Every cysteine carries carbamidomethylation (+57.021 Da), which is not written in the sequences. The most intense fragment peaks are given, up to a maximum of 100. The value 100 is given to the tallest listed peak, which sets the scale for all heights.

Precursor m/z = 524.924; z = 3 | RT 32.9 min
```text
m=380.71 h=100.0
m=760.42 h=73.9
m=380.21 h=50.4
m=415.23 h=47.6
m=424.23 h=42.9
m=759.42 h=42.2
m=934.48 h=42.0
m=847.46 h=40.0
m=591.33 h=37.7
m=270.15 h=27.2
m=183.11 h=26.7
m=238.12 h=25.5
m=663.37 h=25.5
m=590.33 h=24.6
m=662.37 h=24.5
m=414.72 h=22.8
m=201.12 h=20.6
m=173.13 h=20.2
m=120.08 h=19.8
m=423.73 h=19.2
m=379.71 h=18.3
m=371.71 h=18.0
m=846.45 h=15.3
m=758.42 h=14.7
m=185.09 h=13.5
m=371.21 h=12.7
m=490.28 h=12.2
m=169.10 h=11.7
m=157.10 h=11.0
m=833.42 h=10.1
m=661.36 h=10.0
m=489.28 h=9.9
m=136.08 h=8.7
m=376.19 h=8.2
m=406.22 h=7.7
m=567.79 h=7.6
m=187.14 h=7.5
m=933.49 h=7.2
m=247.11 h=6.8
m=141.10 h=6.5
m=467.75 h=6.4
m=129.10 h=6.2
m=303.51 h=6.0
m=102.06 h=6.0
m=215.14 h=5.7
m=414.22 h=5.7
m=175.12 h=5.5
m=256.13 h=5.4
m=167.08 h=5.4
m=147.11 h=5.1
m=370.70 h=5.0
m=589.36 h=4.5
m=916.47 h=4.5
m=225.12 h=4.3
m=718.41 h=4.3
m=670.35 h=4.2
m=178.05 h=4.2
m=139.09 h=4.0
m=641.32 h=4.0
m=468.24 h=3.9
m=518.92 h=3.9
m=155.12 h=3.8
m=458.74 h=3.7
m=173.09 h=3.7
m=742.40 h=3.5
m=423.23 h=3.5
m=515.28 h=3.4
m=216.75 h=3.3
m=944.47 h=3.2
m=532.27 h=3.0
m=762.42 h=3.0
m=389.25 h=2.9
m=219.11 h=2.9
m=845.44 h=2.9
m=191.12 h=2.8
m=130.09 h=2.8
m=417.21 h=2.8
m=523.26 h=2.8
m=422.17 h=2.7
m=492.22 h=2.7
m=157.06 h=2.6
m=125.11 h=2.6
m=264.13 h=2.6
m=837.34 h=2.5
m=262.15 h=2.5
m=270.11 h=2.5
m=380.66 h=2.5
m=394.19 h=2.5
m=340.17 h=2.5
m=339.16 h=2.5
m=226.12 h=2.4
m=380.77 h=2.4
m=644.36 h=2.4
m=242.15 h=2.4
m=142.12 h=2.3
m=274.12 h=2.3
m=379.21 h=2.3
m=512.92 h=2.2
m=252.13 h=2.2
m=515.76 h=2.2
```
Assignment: QYFAETDETVNKK [90%]
Modified residues: none | Chemical formula: C69H105N17O25 | Monoisotopic mass: 1571.7468 Da | Bond coverage: 9 of 12 | From protein: Triosephosphate isomerase (tpiA, A0ABT6TPL9) | Residues: 100-112 | Observed mass: 1571.750 Da
Fragment assignments:
* 102.06 = immonium E
* 120.08 = immonium F
* 129.10 = y1-H2O
* 130.09 = y1-NH3
* 136.08 = immonium Y
* 147.11 = y1
* 264.13 = a2
* 274.12 = b2-H2O
* 389.25 = y3
* 417.21 = y7^2
* 422.17 = b3-NH3
* 458.74 = y8-H2O^2
* 467.75 = y8^2
* 492.22 = b4-H2O
* 518.92 = prec-H2O^3
* 523.26 = y9-H2O^2
* 532.27 = y9^2
* 567.79 = y10^2
* 589.36 = y5
* 641.32 = y11^2
* 718.41 = y6
* 833.42 = y7
* 837.34 = b7-H2O
* 916.47 = y8-H2O
* 934.48 = y8

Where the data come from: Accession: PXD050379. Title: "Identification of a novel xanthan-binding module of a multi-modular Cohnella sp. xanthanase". The sample material stems from Cohnella sp. The sample: strain: 56 VKM B-36720; genome: JAZDQE000000000; material: culture supernatant (secretome); extract: in-gel tryptic digest. Digestion of the proteins employed trypsin. Fragment spectra were generated by HCD and measured on Q Exactive HF.